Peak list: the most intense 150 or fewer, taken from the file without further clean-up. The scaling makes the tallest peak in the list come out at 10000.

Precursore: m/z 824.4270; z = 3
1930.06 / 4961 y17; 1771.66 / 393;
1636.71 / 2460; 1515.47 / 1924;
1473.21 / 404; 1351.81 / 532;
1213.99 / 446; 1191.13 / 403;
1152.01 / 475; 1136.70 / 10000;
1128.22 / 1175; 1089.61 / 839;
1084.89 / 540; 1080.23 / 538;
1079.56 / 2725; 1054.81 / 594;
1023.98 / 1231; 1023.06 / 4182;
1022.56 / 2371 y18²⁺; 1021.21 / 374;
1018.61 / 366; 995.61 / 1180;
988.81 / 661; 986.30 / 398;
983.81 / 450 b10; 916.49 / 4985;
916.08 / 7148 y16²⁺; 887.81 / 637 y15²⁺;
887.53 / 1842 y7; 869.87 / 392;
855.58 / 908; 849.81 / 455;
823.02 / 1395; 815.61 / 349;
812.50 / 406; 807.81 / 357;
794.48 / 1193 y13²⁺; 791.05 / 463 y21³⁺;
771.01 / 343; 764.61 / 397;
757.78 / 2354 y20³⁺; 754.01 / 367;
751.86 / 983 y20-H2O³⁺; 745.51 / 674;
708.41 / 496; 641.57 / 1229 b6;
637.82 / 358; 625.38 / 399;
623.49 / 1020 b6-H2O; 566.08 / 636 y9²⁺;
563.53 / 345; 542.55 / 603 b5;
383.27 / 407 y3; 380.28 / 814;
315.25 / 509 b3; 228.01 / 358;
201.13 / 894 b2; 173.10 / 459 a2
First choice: TVNLNVGSVVWATGWEPYDAHR - 0.90
Error: +22.7 ppm
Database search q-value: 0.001
Protein match: Quinone interacting membrane bound oxidoreductase, subunit A (qmoA, A0A975GFN5)
Location: 184-205
Taxon: Desulfonema limicola
Neutral mass: 2470.259 Da

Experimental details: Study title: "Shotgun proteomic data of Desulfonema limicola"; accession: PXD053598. Source species: Desulfonema limicola str. Jadebusen. The enzyme used for digestion was trypsin. Note that the instrument was Bruker Daltonics amaZon series. Low-resolution MS/MS; allow 0.5 m/z on fragment masses.